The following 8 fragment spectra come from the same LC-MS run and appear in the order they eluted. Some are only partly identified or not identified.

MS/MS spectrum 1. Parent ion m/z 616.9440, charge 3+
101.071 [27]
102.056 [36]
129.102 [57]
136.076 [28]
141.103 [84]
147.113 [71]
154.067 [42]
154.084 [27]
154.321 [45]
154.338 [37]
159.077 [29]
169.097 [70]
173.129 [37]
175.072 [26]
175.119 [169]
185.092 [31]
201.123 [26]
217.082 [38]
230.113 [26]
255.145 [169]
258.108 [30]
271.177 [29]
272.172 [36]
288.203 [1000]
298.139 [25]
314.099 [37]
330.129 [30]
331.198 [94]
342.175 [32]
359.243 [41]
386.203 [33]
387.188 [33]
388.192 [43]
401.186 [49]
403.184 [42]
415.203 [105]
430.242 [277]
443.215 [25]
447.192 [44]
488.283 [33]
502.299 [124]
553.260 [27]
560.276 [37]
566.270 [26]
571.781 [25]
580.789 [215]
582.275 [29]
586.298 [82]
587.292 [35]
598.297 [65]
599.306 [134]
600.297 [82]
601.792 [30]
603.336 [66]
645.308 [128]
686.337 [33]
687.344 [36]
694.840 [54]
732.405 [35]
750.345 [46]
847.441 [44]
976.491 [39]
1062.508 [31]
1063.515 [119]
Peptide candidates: {"N[+0.9840]SEEVSANSSHNSSLSAK": "highly likely, 85%", "anything else": "less likely, 15%"}
Mods: deamidation on N1; Neutral mass: 1847.810 Da
Fragment ions:
101.071 [27] "?"
102.056 [36] "immonium E"
129.102 [57] "y1-H2O"
136.076 [28] "?"
141.103 [84] "?"
147.113 [71] "y1"
154.067 [42] "?"
154.084 [27] "?"
154.321 [45] "?"
154.338 [37] "?"
159.077 [29] "?"
169.097 [70] "?"
173.129 [37] "?"
175.072 [26] "a2"
175.119 [169] "?"
185.092 [31] "?"
201.123 [26] "y2-NH3"
217.082 [38] "?"
230.113 [26] "?"
255.145 [169] "?"
258.108 [30] "?"
271.177 [29] "?"
272.172 [36] "?"
288.203 [1000] "?"
298.139 [25] "?"
314.099 [37] "b3-H2O"
330.129 [30] "?"
331.198 [94] "?"
342.175 [32] "?"
359.243 [41] "?"
386.203 [33] "?"
387.188 [33] "?"
388.192 [43] "?"
401.186 [49] "?"
403.184 [42] "?"
415.203 [105] "?"
430.242 [277] "?"
443.215 [25] "?"
447.192 [44] "?"
488.283 [33] "?"
502.299 [124] "?"
553.260 [27] "?"
560.276 [37] "?"
566.270 [26] "y11^2"
571.781 [25] "?"
580.789 [215] "?"
582.275 [29] "?"
586.298 [82] "?"
587.292 [35] "?"
598.297 [65] "?"
599.306 [134] "?"
600.297 [82] "?"
601.792 [30] "y12^2"
603.336 [66] "?"
645.308 [128] "y13^2"
686.337 [33] "?"
687.344 [36] "?"
694.840 [54] "y14^2"
732.405 [35] "?"
750.345 [46] "?"
847.441 [44] "?"
976.491 [39] "?"
1062.508 [31] "?"
1063.515 [119] "?"

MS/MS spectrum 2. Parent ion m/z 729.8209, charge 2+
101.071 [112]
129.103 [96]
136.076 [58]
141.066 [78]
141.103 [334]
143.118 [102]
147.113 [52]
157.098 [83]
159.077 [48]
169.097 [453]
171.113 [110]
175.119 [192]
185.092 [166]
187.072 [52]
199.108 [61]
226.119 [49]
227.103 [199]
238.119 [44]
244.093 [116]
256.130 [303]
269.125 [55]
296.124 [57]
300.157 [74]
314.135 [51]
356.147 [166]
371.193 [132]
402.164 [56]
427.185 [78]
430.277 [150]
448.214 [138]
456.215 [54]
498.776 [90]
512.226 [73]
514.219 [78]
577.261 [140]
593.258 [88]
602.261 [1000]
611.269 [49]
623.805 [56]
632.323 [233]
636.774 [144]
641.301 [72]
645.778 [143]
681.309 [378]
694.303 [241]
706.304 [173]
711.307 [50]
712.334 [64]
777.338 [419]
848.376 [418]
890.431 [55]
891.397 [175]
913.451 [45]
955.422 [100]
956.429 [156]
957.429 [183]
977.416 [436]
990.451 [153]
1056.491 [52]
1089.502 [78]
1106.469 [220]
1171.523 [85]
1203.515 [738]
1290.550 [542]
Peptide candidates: {"APSPEEAAEESE[+57.0215]R": "more likely than not, 70%", "anything else": "less likely, 30%"}
Neutral mass: 1457.627 Da
Fragment ions:
101.071 [112] "?"
129.103 [96] "?"
136.076 [58] "?"
141.066 [78] "?"
141.103 [334] "a2"
143.118 [102] "?"
147.113 [52] "?"
157.098 [83] "internal-PS-CO"
159.077 [48] "?"
169.097 [453] "b2"
171.113 [110] "?"
175.119 [192] "y1"
185.092 [166] "internal-PS"
187.072 [52] "?"
199.108 [61] "internal-PE-CO"
226.119 [49] "?"
227.103 [199] "internal-PE"
238.119 [44] "b3-H2O"
244.093 [116] "?"
256.130 [303] "b3"
269.125 [55] "?"
296.124 [57] "internal-SPE-H2O"
300.157 [74] "?"
314.135 [51] "internal-SPE"
356.147 [166] "internal-PEE"
371.193 [132] "?"
402.164 [56] "?"
427.185 [78] "internal-PEEA"
430.277 [150] "?"
448.214 [138] "y3"
456.215 [54] "?"
498.776 [90] "?"
512.226 [73] "?"
514.219 [78] "?"
577.261 [140] "y4"
593.258 [88] "b6-H2O"
602.261 [1000] "y10^2"
611.269 [49] "b6"
623.805 [56] "?"
632.323 [233] "?"
636.774 [144] "y11-H2O^2"
641.301 [72] "?"
645.778 [143] "y11^2"
681.309 [378] "?"
694.303 [241] "y12^2"
706.304 [173] "y5"
711.307 [50] "?"
712.334 [64] "?"
777.338 [419] "y6"
848.376 [418] "y7"
890.431 [55] "?"
891.397 [175] "?"
913.451 [45] "?"
955.422 [100] "?"
956.429 [156] "?"
957.429 [183] "?"
977.416 [436] "y8"
990.451 [153] "?"
1056.491 [52] "?"
1089.502 [78] "?"
1106.469 [220] "y9"
1171.523 [85] "?"
1203.515 [738] "y10"
1290.550 [542] "y11"

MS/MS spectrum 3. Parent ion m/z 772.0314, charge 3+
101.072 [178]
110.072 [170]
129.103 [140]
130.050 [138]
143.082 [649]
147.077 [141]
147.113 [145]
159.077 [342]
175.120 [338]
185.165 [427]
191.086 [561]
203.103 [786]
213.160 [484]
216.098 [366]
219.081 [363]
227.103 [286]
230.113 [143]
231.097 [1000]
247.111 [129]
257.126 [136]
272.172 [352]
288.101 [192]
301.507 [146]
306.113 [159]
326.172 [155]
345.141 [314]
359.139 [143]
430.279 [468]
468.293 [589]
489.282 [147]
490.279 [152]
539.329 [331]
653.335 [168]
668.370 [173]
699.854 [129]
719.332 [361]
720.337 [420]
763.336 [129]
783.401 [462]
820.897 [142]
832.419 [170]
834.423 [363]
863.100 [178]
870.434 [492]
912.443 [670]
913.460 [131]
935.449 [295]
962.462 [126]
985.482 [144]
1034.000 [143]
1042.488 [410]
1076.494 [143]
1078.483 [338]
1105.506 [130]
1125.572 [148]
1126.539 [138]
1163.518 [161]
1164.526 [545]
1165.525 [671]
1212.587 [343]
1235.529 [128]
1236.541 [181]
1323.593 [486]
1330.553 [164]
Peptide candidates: {"TENTEVENK[+57.0215]SNVEDEAPVPR": "more likely than not, 65%", "TENTEVE[+57.0215]NKSNVEDEAPVPR": "less likely, 5%", "anything else": "less likely, 30%"}
Too few site-determining ions to place the modification firmly.
Neutral mass: 2313.072 Da
Fragment ions (best match):
101.072 [178] "?"
110.072 [170] "?"
129.103 [140] "?"
130.050 [138] "?"
143.082 [649] "?"
147.077 [141] "?"
147.113 [145] "?"
159.077 [342] "?"
175.120 [338] "y1"
185.165 [427] "?"
191.086 [561] "?"
203.103 [786] "a2"
213.160 [484] "?"
216.098 [366] "?"
219.081 [363] "?"
227.103 [286] "?"
230.113 [143] "?"
231.097 [1000] "b2"
247.111 [129] "?"
257.126 [136] "?"
272.172 [352] "y2"
288.101 [192] "?"
301.507 [146] "?"
306.113 [159] "?"
326.172 [155] "?"
345.141 [314] "b3"
359.139 [143] "?"
430.279 [468] "?"
468.293 [589] "y4"
489.282 [147] "?"
490.279 [152] "?"
539.329 [331] "y5"
653.335 [168] "?"
668.370 [173] "y6"
699.854 [129] "?"
719.332 [361] "?"
720.337 [420] "?"
763.336 [129] "?"
783.401 [462] "y7"
820.897 [142] "y14^2"
832.419 [170] "?"
834.423 [363] "?"
863.100 [178] "?"
870.434 [492] "y15^2"
912.443 [670] "y8"
913.460 [131] "?"
935.449 [295] "?"
962.462 [126] "?"
985.482 [144] "y17^2"
1034.000 [143] "?"
1042.488 [410] "?"
1076.494 [143] "?"
1078.483 [338] "?"
1105.506 [130] "?"
1125.572 [148] "?"
1126.539 [138] "?"
1163.518 [161] "?"
1164.526 [545] "?"
1165.525 [671] "?"
1212.587 [343] "y11"
1235.529 [128] "?"
1236.541 [181] "?"
1323.593 [486] "?"
1330.553 [164] "?"

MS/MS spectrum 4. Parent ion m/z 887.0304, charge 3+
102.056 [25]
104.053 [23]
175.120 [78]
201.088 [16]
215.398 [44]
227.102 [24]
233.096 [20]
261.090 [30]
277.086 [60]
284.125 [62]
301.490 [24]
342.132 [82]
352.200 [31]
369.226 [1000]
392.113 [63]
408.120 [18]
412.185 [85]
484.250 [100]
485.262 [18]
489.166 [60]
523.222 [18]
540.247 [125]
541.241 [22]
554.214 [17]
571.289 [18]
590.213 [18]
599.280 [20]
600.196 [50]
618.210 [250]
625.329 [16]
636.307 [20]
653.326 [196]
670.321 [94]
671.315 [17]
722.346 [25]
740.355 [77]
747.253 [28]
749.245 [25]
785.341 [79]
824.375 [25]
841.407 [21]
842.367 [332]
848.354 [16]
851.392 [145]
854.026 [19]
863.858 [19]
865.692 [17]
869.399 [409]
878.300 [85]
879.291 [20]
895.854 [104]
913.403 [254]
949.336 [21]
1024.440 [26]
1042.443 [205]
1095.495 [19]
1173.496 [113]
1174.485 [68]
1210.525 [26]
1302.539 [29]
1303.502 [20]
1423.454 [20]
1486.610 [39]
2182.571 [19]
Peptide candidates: {"PGEQQLSEPEDM[+15.9949]EMEAGDADDPPR": "almost certain, 99%"}
Mods: oxidation on M12; Protein's organism: Gallus gallus; Neutral mass: 2658.069 Da
Fragment ions:
102.056 [25] "immonium E"
104.053 [23] "immonium M"
175.120 [78] "y1"
201.088 [16] "internal-EA"
215.398 [44] "?"
227.102 [24] "internal-EP"
233.096 [20] "internal-EM-CO"
261.090 [30] "internal-EM"
277.086 [60] "internal-M[+15.9949]E"
284.125 [62] "b3"
301.490 [24] "?"
342.132 [82] "internal-PED"
352.200 [31] "y3-NH3"
369.226 [1000] "y3"
392.113 [63] "internal-EDM[+15.9949]"
408.120 [18] "?"
412.185 [85] "b4"
484.250 [100] "y4"
485.262 [18] "?"
489.166 [60] "internal-PEDM[+15.9949]"
523.222 [18] "b5-NH3"
540.247 [125] "b5"
541.241 [22] "?"
554.214 [17] "?"
571.289 [18] "?"
590.213 [18] "?"
599.280 [20] "y5"
600.196 [50] "?"
618.210 [250] "internal-PEDM[+15.9949]E"
625.329 [16] "a6"
636.307 [20] "b6-NH3"
653.326 [196] "b6"
670.321 [94] "y6"
671.315 [17] "?"
722.346 [25] "b7-H2O"
740.355 [77] "b7"
747.253 [28] "?"
749.245 [25] "internal-PEDM[+15.9949]EM"
785.341 [79] "y7"
824.375 [25] "?"
841.407 [21] "a8"
842.367 [332] "y8"
848.354 [16] "?"
851.392 [145] "b8-H2O"
854.026 [19] "?"
863.858 [19] "?"
865.692 [17] "?"
869.399 [409] "b8"
878.300 [85] "?"
879.291 [20] "?"
895.854 [104] "y16^2"
913.403 [254] "y9"
949.336 [21] "?"
1024.440 [26] "y10-H2O"
1042.443 [205] "y10"
1095.495 [19] "b10"
1173.496 [113] "y11"
1174.485 [68] "?"
1210.525 [26] "b11"
1302.539 [29] "y12"
1303.502 [20] "?"
1423.454 [20] "?"
1486.610 [39] "b13"
2182.571 [19] "?"

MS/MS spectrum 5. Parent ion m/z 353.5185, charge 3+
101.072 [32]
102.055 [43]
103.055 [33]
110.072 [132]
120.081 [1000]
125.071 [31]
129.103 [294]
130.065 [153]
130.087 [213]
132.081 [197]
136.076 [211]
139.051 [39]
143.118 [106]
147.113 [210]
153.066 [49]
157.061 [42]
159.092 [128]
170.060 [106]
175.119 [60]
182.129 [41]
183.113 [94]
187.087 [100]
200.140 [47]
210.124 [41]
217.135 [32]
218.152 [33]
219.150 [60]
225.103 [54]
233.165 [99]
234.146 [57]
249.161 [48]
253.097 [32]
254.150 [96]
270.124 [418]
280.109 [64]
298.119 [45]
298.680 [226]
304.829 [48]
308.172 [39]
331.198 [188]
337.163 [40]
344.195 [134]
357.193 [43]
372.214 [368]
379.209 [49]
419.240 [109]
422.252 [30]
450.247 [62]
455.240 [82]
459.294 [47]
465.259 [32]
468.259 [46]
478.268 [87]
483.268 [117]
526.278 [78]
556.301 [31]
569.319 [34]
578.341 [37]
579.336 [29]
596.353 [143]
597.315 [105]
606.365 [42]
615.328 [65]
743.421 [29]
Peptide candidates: {"EWFLH[+57.0215]AAK": "more likely than not, 75%", "anything else": "less likely, 25%"}
Neutral mass: 1057.534 Da
Fragment ions:
101.072 [32] "?"
102.055 [43] "a1"
103.055 [33] "?"
110.072 [132] "immonium H"
120.081 [1000] "immonium F"
125.071 [31] "?"
129.103 [294] "y1-H2O"
130.065 [153] "?"
130.087 [213] "y1-NH3"
132.081 [197] "?"
136.076 [211] "?"
139.051 [39] "?"
143.118 [106] "?"
147.113 [210] "y1"
153.066 [49] "?"
157.061 [42] "?"
159.092 [128] "immonium W"
170.060 [106] "?"
175.119 [60] "?"
182.129 [41] "?"
183.113 [94] "?"
187.087 [100] "?"
200.140 [47] "y2-H2O"
210.124 [41] "?"
217.135 [32] "?"
218.152 [33] "y2"
219.150 [60] "?"
225.103 [54] "?"
233.165 [99] "?"
234.146 [57] "?"
249.161 [48] "?"
253.097 [32] "?"
254.150 [96] "?"
270.124 [418] "?"
280.109 [64] "?"
298.119 [45] "b2-H2O"
298.680 [226] "y5^2"
304.829 [48] "?"
308.172 [39] "internal-LH[+57.0215]"
331.198 [188] "?"
337.163 [40] "internal-H[+57.0215]AA"
344.195 [134] "?"
357.193 [43] "?"
372.214 [368] "y6^2"
379.209 [49] "internal-LH[+57.0215]A"
419.240 [109] "?"
422.252 [30] "?"
450.247 [62] "internal-LH[+57.0215]AA"
455.240 [82] "internal-FLH[+57.0215]"
459.294 [47] "?"
465.259 [32] "y7^2"
468.259 [46] "?"
478.268 [87] "?"
483.268 [117] "y4"
526.278 [78] "internal-FLH[+57.0215]A"
556.301 [31] "?"
569.319 [34] "?"
578.341 [37] "?"
579.336 [29] "?"
596.353 [143] "y5"
597.315 [105] "?"
606.365 [42] "?"
615.328 [65] "?"
743.421 [29] "y6"

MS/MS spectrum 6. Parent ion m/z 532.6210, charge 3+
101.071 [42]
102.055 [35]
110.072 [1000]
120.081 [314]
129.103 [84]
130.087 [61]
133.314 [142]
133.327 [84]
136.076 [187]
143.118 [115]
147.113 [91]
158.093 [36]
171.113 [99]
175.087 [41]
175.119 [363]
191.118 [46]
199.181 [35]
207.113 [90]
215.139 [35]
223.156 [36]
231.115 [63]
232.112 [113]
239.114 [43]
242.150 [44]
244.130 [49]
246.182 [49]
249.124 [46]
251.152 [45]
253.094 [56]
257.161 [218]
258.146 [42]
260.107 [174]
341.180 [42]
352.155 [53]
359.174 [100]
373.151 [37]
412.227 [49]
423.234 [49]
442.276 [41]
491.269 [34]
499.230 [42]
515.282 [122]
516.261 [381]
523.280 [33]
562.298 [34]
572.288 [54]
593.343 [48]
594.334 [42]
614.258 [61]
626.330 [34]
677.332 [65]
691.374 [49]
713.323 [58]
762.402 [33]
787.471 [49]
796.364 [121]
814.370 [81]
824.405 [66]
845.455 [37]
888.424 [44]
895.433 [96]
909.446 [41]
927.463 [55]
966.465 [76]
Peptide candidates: {"AGLTHIITM[+15.9949]DLHQK at M+2": "about even, 60%", "AGLTHLITM[+15.9949]DLHQK at M+2": "less likely, 20%", "anything else": "less likely, 20%"}
The sequence fits with Ile and with Leu.
Neutral mass: 1594.841 Da (M+2 peak)
Fragment ions (best match):
101.071 [42] "a2"
102.055 [35] "?"
110.072 [1000] "immonium H"
120.081 [314] "?"
129.103 [84] "y1-H2O"
130.087 [61] "y1-NH3"
133.314 [142] "?"
133.327 [84] "?"
136.076 [187] "?"
143.118 [115] "?"
147.113 [91] "y1"
158.093 [36] "?"
171.113 [99] "?"
175.087 [41] "?"
175.119 [363] "?"
191.118 [46] "?"
199.181 [35] "?"
207.113 [90] "?"
215.139 [35] "?"
223.156 [36] "?"
231.115 [63] "?"
232.112 [113] "?"
239.114 [43] "?"
242.150 [44] "b3"
244.130 [49] "?"
246.182 [49] "?"
249.124 [46] "?"
251.152 [45] "?"
253.094 [56] "?"
257.161 [218] "y2-H2O"
258.146 [42] "y2-NH3"
260.107 [174] "?"
341.180 [42] "?"
352.155 [53] "?"
359.174 [100] "?"
373.151 [37] "?"
412.227 [49] "y3"
423.234 [49] "?"
442.276 [41] "?"
491.269 [34] "?"
499.230 [42] "?"
515.282 [122] "?"
516.261 [381] "?"
523.280 [33] "?"
562.298 [34] "?"
572.288 [54] "?"
593.343 [48] "b6"
594.334 [42] "y10-CH4SO^2"
614.258 [61] "?"
626.330 [34] "y10^2"
677.332 [65] "?"
691.374 [49] "?"
713.323 [58] "?"
762.402 [33] "?"
787.471 [49] "?"
796.364 [121] "?"
814.370 [81] "?"
824.405 [66] "?"
845.455 [37] "?"
888.424 [44] "y7"
895.433 [96] "?"
909.446 [41] "?"
927.463 [55] "?"
966.465 [76] "?"

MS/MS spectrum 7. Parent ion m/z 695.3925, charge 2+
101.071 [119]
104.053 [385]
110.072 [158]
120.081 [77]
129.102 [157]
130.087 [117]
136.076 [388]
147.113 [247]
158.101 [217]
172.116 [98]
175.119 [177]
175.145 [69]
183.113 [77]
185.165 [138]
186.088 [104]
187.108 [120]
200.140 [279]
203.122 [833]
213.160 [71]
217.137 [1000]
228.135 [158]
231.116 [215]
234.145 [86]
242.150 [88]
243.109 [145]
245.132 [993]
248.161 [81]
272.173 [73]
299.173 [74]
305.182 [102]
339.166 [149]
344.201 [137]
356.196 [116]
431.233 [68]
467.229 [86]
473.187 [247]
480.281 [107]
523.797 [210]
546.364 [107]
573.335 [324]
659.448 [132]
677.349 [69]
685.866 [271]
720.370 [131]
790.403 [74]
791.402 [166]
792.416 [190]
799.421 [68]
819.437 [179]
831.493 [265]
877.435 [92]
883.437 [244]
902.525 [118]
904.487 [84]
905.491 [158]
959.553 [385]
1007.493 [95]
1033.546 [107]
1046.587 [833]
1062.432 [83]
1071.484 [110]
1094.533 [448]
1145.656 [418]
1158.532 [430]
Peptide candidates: {"MLVSGAGDIK[+57.0215]LTK": "more likely than not, 70%", "anything else": "less likely, 30%"}
Neutral mass: 1388.770 Da
Fragment ions:
101.071 [119] "?"
104.053 [385] "immonium M"
110.072 [158] "?"
120.081 [77] "?"
129.102 [157] "y1-H2O"
130.087 [117] "y1-NH3"
136.076 [388] "?"
147.113 [247] "y1"
158.101 [217] "?"
172.116 [98] "?"
175.119 [177] "?"
175.145 [69] "?"
183.113 [77] "?"
185.165 [138] "internal-LV-CO"
186.088 [104] "internal-GAG"
187.108 [120] "internal-VS"
200.140 [279] "?"
203.122 [833] "?"
213.160 [71] "internal-LV"
217.137 [1000] "a2"
228.135 [158] "?"
231.116 [215] "?"
234.145 [86] "?"
242.150 [88] "?"
243.109 [145] "?"
245.132 [993] "b2"
248.161 [81] "y2"
272.173 [73] "?"
299.173 [74] "?"
305.182 [102] "?"
339.166 [149] "?"
344.201 [137] "b3"
356.196 [116] "?"
431.233 [68] "b4"
467.229 [86] "?"
473.187 [247] "?"
480.281 [107] "y9^2"
523.797 [210] "y10^2"
546.364 [107] "y4"
573.335 [324] "y11^2"
659.448 [132] "y5"
677.349 [69] "?"
685.866 [271] "?"
720.370 [131] "?"
790.403 [74] "?"
791.402 [166] "?"
792.416 [190] "?"
799.421 [68] "?"
819.437 [179] "?"
831.493 [265] "y7"
877.435 [92] "?"
883.437 [244] "?"
902.525 [118] "y8"
904.487 [84] "?"
905.491 [158] "?"
959.553 [385] "y9"
1007.493 [95] "?"
1033.546 [107] "?"
1046.587 [833] "y10"
1062.432 [83] "?"
1071.484 [110] "?"
1094.533 [448] "?"
1145.656 [418] "y11"
1158.532 [430] "?"

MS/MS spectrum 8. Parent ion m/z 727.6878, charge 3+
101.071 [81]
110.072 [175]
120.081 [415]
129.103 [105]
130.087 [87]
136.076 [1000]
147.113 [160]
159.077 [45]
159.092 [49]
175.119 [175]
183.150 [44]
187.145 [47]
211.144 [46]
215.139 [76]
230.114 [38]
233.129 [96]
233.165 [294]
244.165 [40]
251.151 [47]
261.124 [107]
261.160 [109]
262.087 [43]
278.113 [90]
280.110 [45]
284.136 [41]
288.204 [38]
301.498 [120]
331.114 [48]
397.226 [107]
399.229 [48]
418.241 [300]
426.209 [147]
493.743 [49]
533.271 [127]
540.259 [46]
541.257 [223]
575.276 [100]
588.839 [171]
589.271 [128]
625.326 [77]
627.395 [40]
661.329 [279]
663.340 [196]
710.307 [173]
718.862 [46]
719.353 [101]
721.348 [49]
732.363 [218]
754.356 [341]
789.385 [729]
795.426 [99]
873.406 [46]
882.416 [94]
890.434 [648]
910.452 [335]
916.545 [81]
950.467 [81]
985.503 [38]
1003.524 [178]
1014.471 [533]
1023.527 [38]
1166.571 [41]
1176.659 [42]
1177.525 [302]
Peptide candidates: {"M[+15.9949]ASHPTLPYYLTGAQDGSVR at M+1": "almost certain, 98%"}
Mods: oxidation on M1; Protein's organism: Gallus gallus; Neutral mass: 2180.042 Da (M+1 peak)
Fragment ions:
101.071 [81] "immonium Q"
110.072 [175] "immonium H"
120.081 [415] "?"
129.103 [105] "?"
130.087 [87] "?"
136.076 [1000] "immonium Y"
147.113 [160] "?"
159.077 [45] "internal-AS"
159.092 [49] "?"
175.119 [175] "y1"
183.150 [44] "internal-LP-CO"
187.145 [47] "internal-TL-CO"
211.144 [46] "internal-LP"
215.139 [76] "internal-TL"
230.114 [38] "internal-TGA"
233.129 [96] "internal-PY-CO"
233.165 [294] "?"
244.165 [40] "?"
251.151 [47] "?"
261.124 [107] "internal-PY"
261.160 [109] "?"
262.087 [43] "?"
278.113 [90] "?"
280.110 [45] "?"
284.136 [41] "?"
288.204 [38] "?"
301.498 [120] "?"
331.114 [48] "?"
397.226 [107] "?"
399.229 [48] "?"
418.241 [300] "y4"
426.209 [147] "b8^2"
493.743 [49] "?"
533.271 [127] "y5"
540.259 [46] "?"
541.257 [223] "?"
575.276 [100] "y11-NH3^2"
588.839 [171] "?"
589.271 [128] "b10^2"
625.326 [77] "?"
627.395 [40] "?"
661.329 [279] "y6"
663.340 [196] "?"
710.307 [173] "?"
718.862 [46] "?"
719.353 [101] "?"
721.348 [49] "p-H2O^3"
732.363 [218] "y7"
754.356 [341] "b7"
789.385 [729] "y8"
795.426 [99] "?"
873.406 [46] "y9-NH3"
882.416 [94] "?"
890.434 [648] "y9"
910.452 [335] "?"
916.545 [81] "?"
950.467 [81] "?"
985.503 [38] "y10-H2O"
1003.524 [178] "y10"
1014.471 [533] "b9"
1023.527 [38] "?"
1166.571 [41] "y11"
1176.659 [42] "?"
1177.525 [302] "b10"

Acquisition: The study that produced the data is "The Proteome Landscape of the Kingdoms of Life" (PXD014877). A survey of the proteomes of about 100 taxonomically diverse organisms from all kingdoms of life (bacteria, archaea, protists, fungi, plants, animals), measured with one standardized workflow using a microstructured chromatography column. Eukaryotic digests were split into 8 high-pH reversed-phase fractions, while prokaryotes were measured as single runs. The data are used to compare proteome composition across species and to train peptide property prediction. Protease for the digest: trypsin. MS instrument: Q Exactive | fragmentation: HCD.